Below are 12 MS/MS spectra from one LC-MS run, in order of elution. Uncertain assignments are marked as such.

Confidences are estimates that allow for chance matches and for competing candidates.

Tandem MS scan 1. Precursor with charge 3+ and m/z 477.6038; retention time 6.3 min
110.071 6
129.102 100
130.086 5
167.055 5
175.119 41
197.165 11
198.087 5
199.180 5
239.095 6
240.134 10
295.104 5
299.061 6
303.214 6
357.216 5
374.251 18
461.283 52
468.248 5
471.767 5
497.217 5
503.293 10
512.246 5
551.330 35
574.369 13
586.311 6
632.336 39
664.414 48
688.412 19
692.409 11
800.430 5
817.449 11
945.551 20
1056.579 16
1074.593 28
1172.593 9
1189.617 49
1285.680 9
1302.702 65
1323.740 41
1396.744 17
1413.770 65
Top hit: KLM[+15.9949]EIITVENPK
Match probability: 45%
Alternatives: none
Precursor neutral mass: 1429.790 Da
Fragment ions: [(129.102, "y1-H2O"), (1302.702, "y11"), (1189.617, "y10"), (1056.579, "b9-NH3"), (1285.680, "y11-NH3"), (1172.593, "y10-NH3"), (586.311, "y5"), (130.086, "y1-NH3")]

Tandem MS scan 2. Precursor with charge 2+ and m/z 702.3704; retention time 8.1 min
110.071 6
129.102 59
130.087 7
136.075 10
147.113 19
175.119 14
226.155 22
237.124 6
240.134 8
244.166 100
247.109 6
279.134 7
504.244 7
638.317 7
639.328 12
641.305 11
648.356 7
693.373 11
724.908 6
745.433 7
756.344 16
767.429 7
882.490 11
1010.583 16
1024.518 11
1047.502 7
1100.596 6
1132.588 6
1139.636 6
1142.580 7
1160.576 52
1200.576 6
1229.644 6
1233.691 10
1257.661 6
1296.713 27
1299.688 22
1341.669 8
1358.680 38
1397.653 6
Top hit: YTEKHKEMLPK
Match probability: 99%
Alternatives: none
Protein match: Signal peptide, CUB and EGF-like domain-containing protein 3 (SCUBE3, Q8IX30); Precursor neutral mass: 1402.726 Da
Fragment ions: [(244.166, "y2"), (129.102, "y1-H2O"), (1160.576, "b9"), (226.155, "y2-H2O"), (147.113, "y1"), (1010.583, "y8"), (882.490, "y7"), (693.373, "prec-H2O 2+"), (641.305, "b5-H2O"), (136.075, "Y immonium"), (130.087, "y1-NH3"), (745.433, "y6"), (1142.580, "b9-H2O"), (1047.502, "b8"), (504.244, "b4-H2O"), (247.109, "b2-H2O"), (237.124, "a2"), (1139.636, "y9"), (110.071, "H immonium"), (1132.588, "a9")]

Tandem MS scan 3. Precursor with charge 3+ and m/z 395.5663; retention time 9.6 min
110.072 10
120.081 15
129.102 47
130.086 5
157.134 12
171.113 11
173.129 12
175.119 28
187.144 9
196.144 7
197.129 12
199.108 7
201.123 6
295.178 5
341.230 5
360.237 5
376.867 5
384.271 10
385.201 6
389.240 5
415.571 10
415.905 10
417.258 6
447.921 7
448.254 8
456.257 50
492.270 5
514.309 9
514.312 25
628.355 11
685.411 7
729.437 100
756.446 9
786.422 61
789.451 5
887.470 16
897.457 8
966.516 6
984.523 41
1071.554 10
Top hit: ALRDPTVTRR
Match probability: 90%
Alternatives: none
Protein match: Laminin subunit alpha-5 (LAMA5, O15230); Precursor neutral mass: 1183.677 Da
Fragment ions: [(729.437, "y6"), (456.257, "b4"), (175.119, "y1"), (157.134, "a2"), (514.309, "y4-NH3"), (492.270, "y8-NH3 2+"), (341.230, "b3")]

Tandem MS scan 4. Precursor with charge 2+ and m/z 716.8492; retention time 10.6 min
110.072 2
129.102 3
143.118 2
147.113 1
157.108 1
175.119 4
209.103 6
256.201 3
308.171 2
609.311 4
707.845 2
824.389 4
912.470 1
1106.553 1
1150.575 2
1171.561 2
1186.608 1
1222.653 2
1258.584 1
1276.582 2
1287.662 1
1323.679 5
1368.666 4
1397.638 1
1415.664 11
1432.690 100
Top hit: RIHSDTFASGGER
Match probability: 90%
Alternatives: none
Protein match: TGF-beta-activated kinase 1 and MAP3K7-binding protein 1 (TAB1, Q15750); Precursor neutral mass: 1431.684 Da
Fragment ions: [(1432.690, "prec"), (609.311, "b5"), (824.389, "y8"), (175.119, "y1"), (110.072, "H immonium"), (707.845, "prec-H2O 2+"), (1276.582, "y12"), (1258.584, "b12"), (157.108, "y1-H2O")]

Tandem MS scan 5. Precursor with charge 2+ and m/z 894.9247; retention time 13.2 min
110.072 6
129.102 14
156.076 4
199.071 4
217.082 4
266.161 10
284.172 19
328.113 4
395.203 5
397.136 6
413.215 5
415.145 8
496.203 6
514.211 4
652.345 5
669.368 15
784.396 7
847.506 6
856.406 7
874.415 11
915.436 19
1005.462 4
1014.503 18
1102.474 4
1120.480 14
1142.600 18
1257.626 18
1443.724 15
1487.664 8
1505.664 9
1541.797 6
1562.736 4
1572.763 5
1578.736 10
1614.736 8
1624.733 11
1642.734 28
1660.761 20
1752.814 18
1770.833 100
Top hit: ESESVDKVMDQKEHK
Match probability: 99%
Alternatives: none
Protein match: Heterogeneous nuclear ribonucleoprotein D0 (HNRNPD, Q14103); Precursor neutral mass: 1787.835 Da
Fragment ions: [(1642.734, "b14"), (284.172, "y2"), (915.436, "y7"), (1142.600, "y9"), (1014.503, "y8"), (1257.626, "y10"), (669.368, "y5"), (1443.724, "y12"), (129.102, "y1-H2O"), (1120.480, "b10"), (874.415, "b8"), (1624.733, "b14-H2O"), (266.161, "y2-H2O"), (415.145, "b4-H2O"), (1614.736, "a14"), (1487.664, "b13-H2O"), (856.406, "b8-H2O"), (784.396, "y6"), (110.072, "H immonium"), (413.215, "y3"), (652.345, "y5-NH3"), (395.203, "y3-H2O"), (1572.763, "y13"), (514.211, "b5-H2O"), (1102.474, "b10-H2O"), (217.082, "b2"), (328.113, "b3-H2O"), (199.071, "b2-H2O"), (1005.462, "b9")]

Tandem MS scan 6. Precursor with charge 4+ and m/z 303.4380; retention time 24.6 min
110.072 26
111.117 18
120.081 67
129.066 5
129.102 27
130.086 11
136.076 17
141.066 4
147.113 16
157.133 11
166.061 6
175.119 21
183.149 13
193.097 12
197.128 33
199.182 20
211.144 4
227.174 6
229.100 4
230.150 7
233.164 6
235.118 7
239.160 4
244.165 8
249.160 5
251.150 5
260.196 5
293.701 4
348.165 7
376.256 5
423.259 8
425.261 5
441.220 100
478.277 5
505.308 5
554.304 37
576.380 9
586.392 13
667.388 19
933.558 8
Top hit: FIQVHPITKK
Match probability: 90%
Alternatives: none
Protein match: RNA-binding protein 12 (RBM12, Q9NTZ6); Precursor neutral mass: 1209.723 Da
Fragment ions: [(120.081, "F immonium"), (129.102, "y1-H2O"), (110.072, "H immonium"), (147.113, "y1"), (586.392, "y5"), (130.086, "y1-NH3"), (933.558, "y8-NH3"), (233.164, "a2"), (478.277, "int IQVH"), (376.256, "y3"), (293.701, "y5 2+")]

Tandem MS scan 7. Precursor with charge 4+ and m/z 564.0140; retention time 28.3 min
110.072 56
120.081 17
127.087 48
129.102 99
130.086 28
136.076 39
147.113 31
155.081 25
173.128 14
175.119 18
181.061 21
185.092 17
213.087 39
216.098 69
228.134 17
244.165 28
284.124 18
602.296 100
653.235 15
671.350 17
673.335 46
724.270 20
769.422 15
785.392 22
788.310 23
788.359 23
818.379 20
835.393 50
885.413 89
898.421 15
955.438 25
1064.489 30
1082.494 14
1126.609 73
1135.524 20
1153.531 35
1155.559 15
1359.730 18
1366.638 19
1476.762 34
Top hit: SQPPEKTEESPSAPDAPTC[+57.0215]PK
Match probability: 90%
Alternatives: none
Protein match: Procollagen C-endopeptidase enhancer 1 (PCOLCE, Q15113); Precursor neutral mass: 2252.027 Da
Fragment ions: [(602.296, "y5"), (129.102, "y1-H2O"), (885.413, "y8"), (216.098, "b2"), (673.335, "y6"), (147.113, "y1"), (130.086, "y1-NH3"), (244.165, "y2"), (788.359, "y7"), (284.124, "int APD")]

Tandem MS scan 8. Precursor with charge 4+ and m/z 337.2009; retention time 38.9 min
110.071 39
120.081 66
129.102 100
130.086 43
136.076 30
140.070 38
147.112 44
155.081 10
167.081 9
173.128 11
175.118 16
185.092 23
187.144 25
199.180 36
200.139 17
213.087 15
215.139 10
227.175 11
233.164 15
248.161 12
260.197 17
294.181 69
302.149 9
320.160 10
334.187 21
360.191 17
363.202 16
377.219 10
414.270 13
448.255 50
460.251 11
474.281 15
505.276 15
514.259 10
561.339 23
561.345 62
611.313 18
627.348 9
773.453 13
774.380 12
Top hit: AKYPIREDLLK
Match probability: 99%
Alternatives: none
Protein match: Deoxyribose-phosphate aldolase (DERA, Q9Y315); Precursor neutral mass: 1344.774 Da
Fragment ions: [(129.102, "y1-H2O"), (147.112, "y1"), (130.086, "y1-NH3"), (136.076, "Y immonium"), (187.144, "y3 2+"), (611.313, "int PIRED"), (200.139, "b2"), (260.197, "y2"), (363.202, "b3"), (773.453, "y6"), (460.251, "b4"), (514.259, "int IRED")]

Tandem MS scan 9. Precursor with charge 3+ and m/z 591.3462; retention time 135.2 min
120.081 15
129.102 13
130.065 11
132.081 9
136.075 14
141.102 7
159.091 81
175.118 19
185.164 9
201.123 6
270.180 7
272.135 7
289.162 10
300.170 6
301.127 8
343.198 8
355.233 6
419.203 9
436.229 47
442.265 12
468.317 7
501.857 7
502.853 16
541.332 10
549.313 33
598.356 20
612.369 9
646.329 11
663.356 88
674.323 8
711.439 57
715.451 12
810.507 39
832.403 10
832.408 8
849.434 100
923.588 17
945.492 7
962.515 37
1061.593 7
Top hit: DKVVVGIVLWNIFNR
Match probability: 98%
Alternatives: none
Protein match: Apoptosis-inducing factor 1, mitochondrial (AIFM1, O95831); Precursor neutral mass: 1771.017 Da
Fragment ions: [(849.434, "y6"), (663.356, "y5"), (159.091, "W immonium"), (711.439, "b7"), (436.229, "y3"), (810.507, "b8"), (962.515, "y7"), (549.313, "y4"), (598.356, "b6"), (175.118, "y1"), (923.588, "b9"), (120.081, "F immonium"), (442.265, "b4"), (646.329, "y5-NH3"), (289.162, "y2"), (541.332, "b5"), (419.203, "y3-NH3"), (301.127, "int WN"), (343.198, "b3"), (832.408, "y6-NH3"), (945.492, "y7-NH3"), (270.180, "int VGI"), (1061.593, "y8"), (272.135, "y2-NH3"), (300.170, "int LW"), (355.233, "int VVVG")]

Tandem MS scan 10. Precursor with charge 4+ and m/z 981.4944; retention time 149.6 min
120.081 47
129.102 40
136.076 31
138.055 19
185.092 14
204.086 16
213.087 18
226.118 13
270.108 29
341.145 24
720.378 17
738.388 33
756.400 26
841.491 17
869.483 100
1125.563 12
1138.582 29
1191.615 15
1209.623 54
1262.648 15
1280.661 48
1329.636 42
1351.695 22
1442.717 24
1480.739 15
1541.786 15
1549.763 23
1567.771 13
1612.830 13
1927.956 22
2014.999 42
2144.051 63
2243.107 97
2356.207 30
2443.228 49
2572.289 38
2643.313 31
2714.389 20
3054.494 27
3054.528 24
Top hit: RTGPAATTLPDGAAAESLVESSEVAVIGFFKDVESDSAK
Match probability: 90%
Alternatives: none
Protein match: Protein disulfide-isomerase (P4HB, P07237); Precursor neutral mass: 3921.948 Da
Fragment ions: [(869.483, "b9"), (2243.107, "y21"), (2144.051, "y20"), (1209.623, "b13"), (2443.228, "y23"), (1280.661, "b14"), (120.081, "F immonium"), (1329.636, "y12"), (2014.999, "y19"), (129.102, "y1-H2O"), (2572.289, "y24"), (738.388, "b8-H2O"), (2643.313, "y25"), (2356.207, "y22"), (1138.582, "b12"), (270.108, "int PDG"), (3054.494, "y30"), (756.400, "b8"), (1442.717, "y13"), (341.145, "int PDGA"), (1549.763, "b17-H2O"), (1927.956, "y18"), (1351.695, "b15"), (213.087, "int PD"), (841.491, "a9"), (1541.786, "y14"), (1262.648, "b14-H2O"), (1480.739, "b16"), (185.092, "int PD-CO"), (226.118, "int GPA"), (1612.830, "y15"), (1567.771, "b17")]

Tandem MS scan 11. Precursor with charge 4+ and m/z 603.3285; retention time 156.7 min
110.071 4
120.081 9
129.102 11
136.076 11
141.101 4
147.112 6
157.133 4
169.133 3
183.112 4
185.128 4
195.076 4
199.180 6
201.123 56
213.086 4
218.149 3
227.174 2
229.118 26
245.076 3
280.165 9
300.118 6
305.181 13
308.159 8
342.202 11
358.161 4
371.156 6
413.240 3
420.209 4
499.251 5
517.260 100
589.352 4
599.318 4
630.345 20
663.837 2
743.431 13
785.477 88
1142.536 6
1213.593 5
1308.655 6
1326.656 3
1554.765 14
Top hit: DILATNGVIHYIDELLIPDSAK
Match probability: 99%
Alternatives: none
Protein match: Transforming growth factor-beta-induced protein ig-h3 (TGFBI, Q15582); Precursor neutral mass: 2409.285 Da
Fragment ions: [(517.260, "y5"), (201.123, "a2"), (229.118, "b2"), (630.345, "y6"), (1554.765, "b14"), (743.431, "y7"), (305.181, "y3"), (129.102, "y1-H2O"), (342.202, "b3"), (136.076, "Y immonium"), (147.112, "y1"), (371.156, "int PDSA"), (199.180, "int IL-CO"), (300.118, "int PDS"), (499.251, "y5-H2O"), (599.318, "b11 2+"), (420.209, "y4"), (213.086, "int PD"), (185.128, "int LA"), (157.133, "int LA-CO"), (110.071, "H immonium"), (358.161, "int IDE"), (245.076, "int DE"), (218.149, "y2"), (413.240, "b4"), (227.174, "int IL")]

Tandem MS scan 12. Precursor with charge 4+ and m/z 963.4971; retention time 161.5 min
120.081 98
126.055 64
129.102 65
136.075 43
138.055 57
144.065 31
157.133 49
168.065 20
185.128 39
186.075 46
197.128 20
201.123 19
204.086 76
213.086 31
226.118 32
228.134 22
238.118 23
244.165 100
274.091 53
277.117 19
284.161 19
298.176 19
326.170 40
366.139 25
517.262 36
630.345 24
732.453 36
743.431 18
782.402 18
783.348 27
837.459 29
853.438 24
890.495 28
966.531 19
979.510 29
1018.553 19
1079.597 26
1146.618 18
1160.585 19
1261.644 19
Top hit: AIVDTNGITVFGTRILDEEVFEGDIQQFLITGDPK
Match probability: 60%
Alternatives: none
Precursor neutral mass: 3849.959 Da
Fragment ions: [(244.165, "y2"), (120.081, "F immonium"), (129.102, "y1-H2O"), (157.133, "a2"), (185.128, "b2"), (517.262, "y5"), (890.495, "y8"), (630.345, "y6"), (966.531, "b10-H2O"), (1018.553, "y9"), (743.431, "y7"), (1146.618, "y10")]

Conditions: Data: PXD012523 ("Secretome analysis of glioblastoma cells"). The sample material stems from Homo sapiens. enzyme=trypsin. Which instrument? Q Exactive.